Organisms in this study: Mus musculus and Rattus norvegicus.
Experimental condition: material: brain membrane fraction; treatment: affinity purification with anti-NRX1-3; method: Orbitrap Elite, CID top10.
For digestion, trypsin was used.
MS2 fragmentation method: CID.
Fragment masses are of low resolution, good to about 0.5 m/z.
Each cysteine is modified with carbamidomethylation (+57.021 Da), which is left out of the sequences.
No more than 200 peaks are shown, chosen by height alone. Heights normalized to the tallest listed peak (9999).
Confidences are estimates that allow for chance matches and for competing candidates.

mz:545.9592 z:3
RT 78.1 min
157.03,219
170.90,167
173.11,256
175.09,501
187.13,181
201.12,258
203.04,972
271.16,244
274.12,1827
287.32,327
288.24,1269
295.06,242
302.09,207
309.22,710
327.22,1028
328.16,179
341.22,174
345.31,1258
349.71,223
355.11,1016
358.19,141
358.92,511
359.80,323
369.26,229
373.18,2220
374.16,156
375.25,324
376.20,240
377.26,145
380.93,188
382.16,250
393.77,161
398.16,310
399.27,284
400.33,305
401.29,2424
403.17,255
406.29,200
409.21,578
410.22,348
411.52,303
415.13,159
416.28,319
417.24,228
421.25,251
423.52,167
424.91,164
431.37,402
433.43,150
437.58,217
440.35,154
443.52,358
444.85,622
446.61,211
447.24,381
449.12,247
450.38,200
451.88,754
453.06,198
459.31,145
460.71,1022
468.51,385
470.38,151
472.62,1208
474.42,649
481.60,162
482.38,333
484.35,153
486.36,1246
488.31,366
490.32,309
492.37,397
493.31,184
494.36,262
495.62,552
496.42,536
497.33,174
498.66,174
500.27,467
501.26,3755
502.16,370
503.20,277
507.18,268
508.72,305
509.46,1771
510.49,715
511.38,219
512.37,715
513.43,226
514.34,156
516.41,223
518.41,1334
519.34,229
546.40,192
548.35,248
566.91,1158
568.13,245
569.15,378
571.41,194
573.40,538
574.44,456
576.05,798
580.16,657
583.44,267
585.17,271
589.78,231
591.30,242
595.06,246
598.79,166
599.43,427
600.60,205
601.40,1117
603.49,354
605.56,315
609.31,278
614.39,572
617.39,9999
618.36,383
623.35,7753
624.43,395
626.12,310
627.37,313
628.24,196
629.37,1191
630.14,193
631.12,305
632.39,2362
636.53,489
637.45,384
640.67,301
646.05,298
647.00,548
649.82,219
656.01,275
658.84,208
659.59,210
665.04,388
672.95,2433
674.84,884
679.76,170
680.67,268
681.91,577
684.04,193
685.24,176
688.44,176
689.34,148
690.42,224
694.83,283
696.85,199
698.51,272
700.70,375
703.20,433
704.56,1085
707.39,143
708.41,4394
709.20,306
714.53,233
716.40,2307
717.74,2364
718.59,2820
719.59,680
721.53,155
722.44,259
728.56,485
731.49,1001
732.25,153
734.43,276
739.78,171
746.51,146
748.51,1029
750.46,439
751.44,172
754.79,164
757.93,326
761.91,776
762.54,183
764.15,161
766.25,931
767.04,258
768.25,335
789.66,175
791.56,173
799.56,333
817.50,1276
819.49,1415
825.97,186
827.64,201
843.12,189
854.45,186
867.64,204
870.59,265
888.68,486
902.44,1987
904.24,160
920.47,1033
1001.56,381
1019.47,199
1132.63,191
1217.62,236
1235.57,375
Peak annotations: 288.24 = y2; 401.29 = y3; 617.39 = y5; 716.40 = y6; 817.50 = y7; 518.41 = y9++; 632.39 = y11++; 717.74 = y13++; 203.04 = b2; 274.12 = b3; 373.18 = b4; 486.36 = b5; 601.40 = b6; 748.51 = b7; 819.49 = b8; 920.47 = b9; 460.71 = b9++; 1235.57 = b12; 674.84 = b13++; 731.49 = b14++; 512.37 = y4-H2O; 509.46 = y9-H2O++; 566.91 = y10-H2O++; 623.35 = y11-H2O++; 672.95 = y12-H2O++; 708.41 = y13-H2O++; 355.11 = b4-H2O; 902.44 = b9-H2O; 501.26 = b10-H2O++; 374.16 = b4 iso1; 513.43 = y4-H2O iso1
Leading candidate: SDAVLDFATVSEILR
P(correct): 99%
Modifications: none | Calculated monoisotopic mass: 1634.8516 Da | Mass error: +2.6 ppm | Intensity explained: 52% | Cleavages seen: 12 of 14 | Neutral mass: 1634.856 Da | Order taken from the database: S1-D2, S11-E12